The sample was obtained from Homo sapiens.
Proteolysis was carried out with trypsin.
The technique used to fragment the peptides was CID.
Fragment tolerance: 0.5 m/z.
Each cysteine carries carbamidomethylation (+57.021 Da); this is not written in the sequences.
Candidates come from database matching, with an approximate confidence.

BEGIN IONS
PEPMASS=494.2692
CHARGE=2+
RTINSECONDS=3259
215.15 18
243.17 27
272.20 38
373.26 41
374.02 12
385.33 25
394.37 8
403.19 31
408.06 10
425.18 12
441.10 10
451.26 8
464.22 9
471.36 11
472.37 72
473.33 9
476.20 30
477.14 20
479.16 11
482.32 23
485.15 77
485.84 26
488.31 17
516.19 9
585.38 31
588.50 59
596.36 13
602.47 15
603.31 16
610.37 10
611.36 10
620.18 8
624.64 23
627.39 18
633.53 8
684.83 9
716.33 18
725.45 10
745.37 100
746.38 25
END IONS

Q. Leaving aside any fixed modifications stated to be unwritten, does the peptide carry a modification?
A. None.

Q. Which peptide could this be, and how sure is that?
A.
* LECLSLPR (confidence 99%)

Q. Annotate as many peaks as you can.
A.
272.20	y2
385.33	y3
472.37	y4
585.38	y5
745.37	y6
373.26	y6^2
243.17	b2
403.19	b3
516.19	b4
603.31	b5
716.33	b6
215.15	a2
488.31	a4
485.15	precursor-H2O^2
473.33	y4 M+1
746.38	y6 M+1

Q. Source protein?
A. Ephrin type-B receptor 4 (EPHB4, P54760), residues 95 to 102.

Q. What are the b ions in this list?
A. b2, b3, b4, b5 and b6.

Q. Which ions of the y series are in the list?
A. y2, y3, y4, y5 and y6.